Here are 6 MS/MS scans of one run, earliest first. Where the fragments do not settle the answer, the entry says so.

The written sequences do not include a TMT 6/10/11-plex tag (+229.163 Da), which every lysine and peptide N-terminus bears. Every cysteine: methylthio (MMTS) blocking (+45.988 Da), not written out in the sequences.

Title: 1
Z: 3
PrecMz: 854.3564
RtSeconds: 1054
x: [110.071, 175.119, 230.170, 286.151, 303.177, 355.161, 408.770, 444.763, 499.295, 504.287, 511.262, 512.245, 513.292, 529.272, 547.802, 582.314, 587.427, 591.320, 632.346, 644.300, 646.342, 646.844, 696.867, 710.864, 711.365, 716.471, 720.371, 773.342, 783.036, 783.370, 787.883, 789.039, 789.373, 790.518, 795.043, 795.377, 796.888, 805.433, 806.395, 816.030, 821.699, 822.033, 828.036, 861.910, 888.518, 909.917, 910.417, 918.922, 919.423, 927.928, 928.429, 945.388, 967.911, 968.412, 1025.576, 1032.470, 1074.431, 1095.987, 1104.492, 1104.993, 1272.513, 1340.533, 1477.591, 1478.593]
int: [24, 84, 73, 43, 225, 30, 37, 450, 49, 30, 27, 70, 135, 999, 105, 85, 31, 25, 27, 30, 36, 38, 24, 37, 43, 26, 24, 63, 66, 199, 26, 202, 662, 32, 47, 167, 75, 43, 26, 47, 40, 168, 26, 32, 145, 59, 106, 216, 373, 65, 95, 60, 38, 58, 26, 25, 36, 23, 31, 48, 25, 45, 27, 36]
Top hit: KEGDHS(ph)S(ph)QEGDEDPEQR
Conf.: 99%
From protein: Histidine-rich calcium-binding protein (Hrc, Q9WVE4)
Precursor neutral mass: 2560.047 Da
Explained peaks: 110.071 (H immonium), 175.119 (y1), 230.170 (tag ion), 286.151 (y2-17), 303.177 (y2), 355.161 (internal PEQ), 444.763 (b4^2), 504.287 (b5-18^2), 511.262 (y4-18), 512.245 (y4-17), 513.292 (b5^2), 529.272 (y4), 547.802 (b6-98^2), 587.427 (b1), 644.300 (y5), 716.471 (b2), 773.342 (y6), 821.699 (p-98^3), 888.518 (b4), 945.388 (y8), 967.911 (b13-98^2), 968.412 (b13-98^2 M+1), 1025.576 (b5), 1074.431 (y9)

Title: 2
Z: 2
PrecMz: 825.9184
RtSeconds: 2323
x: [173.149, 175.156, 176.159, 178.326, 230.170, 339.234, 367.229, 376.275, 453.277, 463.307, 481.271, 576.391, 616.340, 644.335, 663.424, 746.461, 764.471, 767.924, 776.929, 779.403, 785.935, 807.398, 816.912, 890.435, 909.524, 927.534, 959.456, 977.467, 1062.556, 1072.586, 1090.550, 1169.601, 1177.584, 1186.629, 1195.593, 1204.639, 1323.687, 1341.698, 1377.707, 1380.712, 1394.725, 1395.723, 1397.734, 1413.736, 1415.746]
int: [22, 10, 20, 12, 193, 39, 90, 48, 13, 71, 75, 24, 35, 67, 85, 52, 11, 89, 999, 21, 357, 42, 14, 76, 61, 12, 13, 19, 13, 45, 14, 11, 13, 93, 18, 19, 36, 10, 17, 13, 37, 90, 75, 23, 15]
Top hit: HNYYT(ph)SISK
Conf.: 98%
From protein: Phosphoglycerate mutase 2 (Pgam2, O70250)
Precursor neutral mass: 1649.822 Da
Explained peaks: 230.170 (tag ion), 339.234 (a1), 367.229 (b1), 376.275 (y1), 453.277 (a2), 463.307 (y2), 481.271 (b2), 576.391 (y3), 616.340 (a3), 644.335 (b3), 663.424 (y4), 746.461 (y5-98), 776.929 (p-98^2), 779.403 (a4), 807.398 (b4), 816.912 (p-18^2), 890.435 (b5-98), 909.524 (y6-98), 977.467 (b6-98), 1072.586 (y7-98), 1090.550 (b7-98), 1177.584 (b8-98), 1186.629 (y8-98)

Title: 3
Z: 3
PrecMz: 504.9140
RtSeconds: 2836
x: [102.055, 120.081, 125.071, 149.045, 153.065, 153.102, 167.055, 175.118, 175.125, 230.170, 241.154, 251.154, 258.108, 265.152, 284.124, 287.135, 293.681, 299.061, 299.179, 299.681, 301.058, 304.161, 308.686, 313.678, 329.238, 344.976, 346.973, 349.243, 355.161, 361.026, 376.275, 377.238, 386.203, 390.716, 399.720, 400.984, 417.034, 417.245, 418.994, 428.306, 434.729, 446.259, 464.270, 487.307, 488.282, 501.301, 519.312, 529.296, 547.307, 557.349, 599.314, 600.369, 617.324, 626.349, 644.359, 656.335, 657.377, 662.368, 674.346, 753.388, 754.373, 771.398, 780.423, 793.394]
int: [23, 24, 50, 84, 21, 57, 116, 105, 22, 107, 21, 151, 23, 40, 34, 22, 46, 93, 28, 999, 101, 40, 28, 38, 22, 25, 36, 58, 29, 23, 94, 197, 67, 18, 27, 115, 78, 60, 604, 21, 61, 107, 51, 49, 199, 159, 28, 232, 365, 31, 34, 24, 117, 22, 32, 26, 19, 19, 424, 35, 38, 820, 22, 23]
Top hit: FST(ph)PPGEALER
Conf.: 95%
From protein: Isoform 3 of Titin (Ttn, A2ASS6-3)
Precursor neutral mass: 1511.720 Da
Explained peaks: 102.055 (E immonium), 120.081 (F immonium), 175.118 (y1), 230.170 (tag ion), 258.108 (internal GEA), 284.124 (internal PGE), 287.135 (y2-17), 304.161 (y2), 349.243 (a1), 355.161 (internal PGEA), 377.238 (b1), 386.203 (y7^2), 417.245 (y3), 434.729 (y8^2), 446.259 (b2-18), 464.270 (b2), 488.282 (y4), 547.307 (b3-98), 599.314 (y5-18), 617.324 (y5), 644.359 (b4-98), 656.335 (y6-18), 674.346 (y6), 753.388 (y7-18), 754.373 (y7-17), 771.398 (y7)

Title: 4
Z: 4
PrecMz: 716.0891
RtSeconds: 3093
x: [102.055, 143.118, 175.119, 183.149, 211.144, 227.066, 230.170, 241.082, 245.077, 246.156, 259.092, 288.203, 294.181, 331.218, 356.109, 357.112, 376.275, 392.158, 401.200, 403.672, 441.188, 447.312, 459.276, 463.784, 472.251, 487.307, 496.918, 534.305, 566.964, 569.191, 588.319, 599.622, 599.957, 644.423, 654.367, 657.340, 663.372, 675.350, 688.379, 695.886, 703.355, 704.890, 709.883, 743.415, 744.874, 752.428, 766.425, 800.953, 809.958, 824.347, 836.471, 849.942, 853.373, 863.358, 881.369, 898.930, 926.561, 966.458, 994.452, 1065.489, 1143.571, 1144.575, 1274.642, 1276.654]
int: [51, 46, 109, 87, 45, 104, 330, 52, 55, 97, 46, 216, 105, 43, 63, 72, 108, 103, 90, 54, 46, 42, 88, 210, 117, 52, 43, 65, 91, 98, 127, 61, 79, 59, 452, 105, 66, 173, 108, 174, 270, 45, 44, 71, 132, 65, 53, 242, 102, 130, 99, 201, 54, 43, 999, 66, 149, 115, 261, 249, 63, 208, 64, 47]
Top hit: TQESCGIAPLT(ph)PSQS(ph)PKPEAR
Conf.: 80%
Lower-ranked matches: TQESCGIAPLT(ph)PS(ph)QSPKPEAR (prob. 20%)
From protein: Heat shock 70 kDa protein 12B (Hspa12b, Q9CZJ2)
Precursor neutral mass: 2860.327 Da
Explained peaks under the best match: 102.055 (E immonium), 175.119 (y1), 183.149 (internal PL-28), 211.144 (internal PL), 230.170 (tag ion), 246.156 (y2), 331.218 (b1), 392.158 (internal PLT(ph)), 459.276 (b2), 463.784 (y6^2), 472.251 (y4), 588.319 (b3), 599.622 (y13^3), 599.957 (y13^3 M+1), 654.367 (y10-98^2), 657.340 (b4-18), 675.350 (b4), 703.355 (y10^2), 744.874 (y11-98^2), 824.347 (b5), 849.942 (y13-98^2), 853.373 (a6), 863.358 (b6-18), 881.369 (b6), 898.930 (y13^2), 926.561 (y6), 966.458 (a7), 994.452 (b7), 1065.489 (b8)

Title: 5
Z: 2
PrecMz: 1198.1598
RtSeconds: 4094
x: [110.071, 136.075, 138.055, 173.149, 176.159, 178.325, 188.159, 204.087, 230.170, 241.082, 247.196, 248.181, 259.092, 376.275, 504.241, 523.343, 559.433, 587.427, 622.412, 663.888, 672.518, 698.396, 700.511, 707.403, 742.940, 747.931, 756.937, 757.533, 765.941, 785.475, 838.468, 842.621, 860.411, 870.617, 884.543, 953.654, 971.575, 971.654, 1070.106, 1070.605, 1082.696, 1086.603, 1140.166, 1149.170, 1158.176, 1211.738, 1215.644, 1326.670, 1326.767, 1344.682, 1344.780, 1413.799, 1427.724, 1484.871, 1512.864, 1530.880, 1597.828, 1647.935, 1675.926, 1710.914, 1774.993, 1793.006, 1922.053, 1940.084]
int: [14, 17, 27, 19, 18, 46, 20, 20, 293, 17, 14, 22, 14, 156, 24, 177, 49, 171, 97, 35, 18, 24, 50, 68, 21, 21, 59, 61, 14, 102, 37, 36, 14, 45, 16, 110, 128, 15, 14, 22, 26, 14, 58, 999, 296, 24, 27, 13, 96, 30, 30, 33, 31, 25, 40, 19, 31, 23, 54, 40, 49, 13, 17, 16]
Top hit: KLGLT(ph)EEDSVYVFK
Conf.: 99%
From protein: Calsequestrin-1 (Casq1, O09165)
Precursor neutral mass: 2394.305 Da
Explained peaks: 136.075 (Y immonium), 230.170 (tag ion), 241.082 (internal EE-18), 259.092 (internal EE), 376.275 (y1), 523.343 (y2), 559.433 (a1), 587.427 (b1), 622.412 (y3), 663.888 (b8-98^2), 672.518 (a2), 700.511 (b2), 707.403 (b9-98^2), 756.937 (b10-98^2), 757.533 (b3), 785.475 (y4), 838.468 (b11-98^2), 842.621 (a4), 870.617 (b4), 884.543 (y5), 953.654 (b5-98), 971.575 (y6), 1082.696 (b6-98), 1086.603 (y7), 1149.170 (p-98^2), 1211.738 (b7-98), 1215.644 (y8), 1326.670 (y9-18), 1326.767 (b8-98), 1344.682 (y9), 1413.799 (b9-98), 1427.724 (y10-98), 1512.864 (b10-98), 1597.828 (y12-98), 1675.926 (b11-98), 1710.914 (y13-98), 1774.993 (b12-98), 1922.053 (b13-98)

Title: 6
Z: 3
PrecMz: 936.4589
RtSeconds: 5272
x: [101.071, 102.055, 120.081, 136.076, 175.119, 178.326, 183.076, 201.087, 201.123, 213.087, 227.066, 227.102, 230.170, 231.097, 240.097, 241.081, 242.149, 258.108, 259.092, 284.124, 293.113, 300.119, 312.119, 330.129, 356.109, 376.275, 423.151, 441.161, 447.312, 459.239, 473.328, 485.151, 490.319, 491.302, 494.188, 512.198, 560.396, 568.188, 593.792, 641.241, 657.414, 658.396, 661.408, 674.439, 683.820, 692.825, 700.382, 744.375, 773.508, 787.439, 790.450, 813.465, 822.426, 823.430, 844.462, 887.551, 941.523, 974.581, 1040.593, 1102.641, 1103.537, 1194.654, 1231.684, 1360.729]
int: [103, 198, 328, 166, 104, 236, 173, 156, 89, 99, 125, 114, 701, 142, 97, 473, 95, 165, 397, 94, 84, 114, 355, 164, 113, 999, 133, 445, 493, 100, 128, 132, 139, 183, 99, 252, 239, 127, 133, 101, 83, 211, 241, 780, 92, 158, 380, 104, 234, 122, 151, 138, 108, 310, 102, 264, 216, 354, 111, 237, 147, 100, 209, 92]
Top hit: LSLDEGGSDT(ph)ESLYEIEGLNK
Conf.: 55%
Lower-ranked matches: LSLDEGGSDTES(ph)LYEIEGLNK (prob. 15%); LSLDEGGS(ph)DTESLYEIEGLNK (prob. 10%); LSLDEGGSDTESLY(ph)EIEGLNK (prob. 5%)
From protein: Voltage-dependent L-type calcium channel subunit alpha-1S (Cacna1s, Q02789)
Precursor neutral mass: 2806.355 Da
Explained peaks under the best match: 102.055 (E immonium), 136.076 (Y immonium), 230.170 (tag ion), 376.275 (y1), 490.319 (y2), 658.396 (b4), 787.439 (b5), 844.462 (b6), 1103.537 (b9), 1194.654 (y8)

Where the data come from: The sample was prepared from Mus musculus. The sample: strain: C57BL/6J; material: quadriceps muscle; extract: TiO2 phosphopeptide enrichment (acetyl-lysine flow-through); sex: female; mixed groups: young, aged, aged + Corylin, pooled reference. Digested with trypsin. Acquisition instrument: Orbitrap Fusion Lumos.